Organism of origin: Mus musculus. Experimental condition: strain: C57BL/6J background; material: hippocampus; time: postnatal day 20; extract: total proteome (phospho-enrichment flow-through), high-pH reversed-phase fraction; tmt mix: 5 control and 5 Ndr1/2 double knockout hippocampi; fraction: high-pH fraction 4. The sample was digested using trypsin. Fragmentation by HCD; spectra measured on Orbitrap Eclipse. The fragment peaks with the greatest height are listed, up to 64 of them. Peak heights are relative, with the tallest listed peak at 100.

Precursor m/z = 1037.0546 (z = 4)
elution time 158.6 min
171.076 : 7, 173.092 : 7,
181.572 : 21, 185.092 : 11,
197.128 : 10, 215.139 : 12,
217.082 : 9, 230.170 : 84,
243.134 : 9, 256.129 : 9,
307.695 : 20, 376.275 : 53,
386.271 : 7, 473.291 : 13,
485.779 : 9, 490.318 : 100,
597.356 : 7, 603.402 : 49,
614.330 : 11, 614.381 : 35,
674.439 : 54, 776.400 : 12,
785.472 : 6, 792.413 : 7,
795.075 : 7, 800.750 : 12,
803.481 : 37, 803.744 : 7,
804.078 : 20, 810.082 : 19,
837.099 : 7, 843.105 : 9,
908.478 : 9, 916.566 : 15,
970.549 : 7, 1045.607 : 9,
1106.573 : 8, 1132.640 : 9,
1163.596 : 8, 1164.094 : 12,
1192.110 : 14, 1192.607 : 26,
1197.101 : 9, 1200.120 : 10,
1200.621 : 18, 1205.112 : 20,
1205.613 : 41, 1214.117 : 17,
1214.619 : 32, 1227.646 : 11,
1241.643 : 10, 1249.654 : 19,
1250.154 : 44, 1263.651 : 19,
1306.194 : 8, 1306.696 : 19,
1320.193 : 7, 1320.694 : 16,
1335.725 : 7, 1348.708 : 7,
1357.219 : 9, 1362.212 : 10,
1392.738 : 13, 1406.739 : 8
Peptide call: (tmt)-RLDQVEQELNELRETEGGTVLTATTSELEAINK(tmt), 99%
Elemental formula: C170[13C]8H300N46[15N]2O64
Theoretical neutral mass: 4144.1905 Da
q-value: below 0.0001
Source protein: Structural maintenance of chromosomes protein 3 (Smc3, Q9CW03)
Position in protein: 839-871
Neutral mass: 4144.189 Da
Assigned peaks:
173.09 → int(TA)
197.13 → int(LT-H2O)
215.14 → int(LT)
217.08 → int(SE)
230.17 → tag ion
243.13 → int(EL)
307.70 → b3++
376.28 → y1
386.27 → b1
473.29 → y2-NH3
485.78 → b6++
490.32 → y2
597.36 → b3-NH3
603.40 → y3
614.33 → b8++
614.38 → b3
674.44 → y4
785.47 → y5-H2O
792.41 → b11++
803.48 → y5
916.57 → y6
970.55 → b6
1045.61 → y7
1106.57 → b16++
1132.64 → y8
1163.60 → b18++
1164.09 → b18++ 13C
1205.11 → b19-H2O++
1205.61 → b19-NH3++
1214.12 → b19++
1214.62 → b19++ 13C
1227.65 → b8
1263.65 → b20++
1320.19 → b21++
1320.69 → b21++ 13C
1362.21 → b22-NH3++